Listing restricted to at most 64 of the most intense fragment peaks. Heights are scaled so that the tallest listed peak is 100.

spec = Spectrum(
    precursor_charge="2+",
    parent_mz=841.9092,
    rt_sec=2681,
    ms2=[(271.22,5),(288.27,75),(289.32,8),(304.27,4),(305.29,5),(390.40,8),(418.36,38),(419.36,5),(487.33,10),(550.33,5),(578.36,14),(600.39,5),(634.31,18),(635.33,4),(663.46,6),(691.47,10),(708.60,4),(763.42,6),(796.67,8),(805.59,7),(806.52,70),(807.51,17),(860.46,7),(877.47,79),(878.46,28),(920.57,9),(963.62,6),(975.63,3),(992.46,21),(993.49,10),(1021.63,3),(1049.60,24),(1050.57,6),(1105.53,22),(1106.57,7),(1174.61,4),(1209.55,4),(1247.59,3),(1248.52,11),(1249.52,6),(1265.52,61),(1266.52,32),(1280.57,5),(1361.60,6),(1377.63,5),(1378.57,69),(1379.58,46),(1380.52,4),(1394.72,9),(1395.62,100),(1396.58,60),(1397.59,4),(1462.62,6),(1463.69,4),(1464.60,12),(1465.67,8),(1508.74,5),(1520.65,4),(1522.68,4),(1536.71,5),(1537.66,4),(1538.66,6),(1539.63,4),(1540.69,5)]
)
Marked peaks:
- 1395.62: b9
- 877.47: y7
- 288.27: y2
- 806.52: b4
- 1265.52: y10
- 1396.58: b9 13C
- 418.36: b1
- 1266.52: y10 13C
- 878.46: y7 13C
- 1049.60: b6
- 1105.53: y9
- 992.46: y8
- 634.31: y5
- 807.51: b4 13C
- 578.36: b2
- 1248.52: y10-NH3
- 691.47: b3
- 993.49: y8 13C
- 920.57: b5
- 390.40: a1
- 1106.57: y9 13C
- 860.46: y7-NH3
- 763.42: y6
- 1050.57: b6 13C
- 1249.52: y10-NH3 13C
- 663.46: a3
- 1508.74: b10
- 550.33: a2
- 419.36: b1 13C
- 271.22: y2-NH3
- 1280.57: b8
- 1377.63: b9-H2O
- 1209.55: b7
- 635.33: y5 13C
- 1247.59: y10-H2O
- 1021.63: a6
Call: (+304.21)-LC(+57.02)LDNEC(+57.02)ADLR (99%)
Modified residues: an iTRAQ 8-plex tag on the N-terminus, carbamidomethylation on C2 and carbamidomethylation on C7
Elemental formula: C61[13C]7H115N20[15N]O24S2
Monoisotopic mass: 1681.8070 Da
Cleavages seen: 10 of 10
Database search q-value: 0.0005
Precursor neutral mass: 1681.804 Da
Stretches of unproven order: none

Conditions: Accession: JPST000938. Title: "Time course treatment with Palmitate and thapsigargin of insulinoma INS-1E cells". The biological source of the sample is Rattus rattus. Experimental condition: material: INS-1E insulinoma cells; strain: INS-1E. Protein digestion was performed with trypsin. Peptides were fragmented with CID and the spectra were recorded on LTQ Orbitrap Velos. Low-resolution MS/MS; allow 0.5 m/z on fragment masses.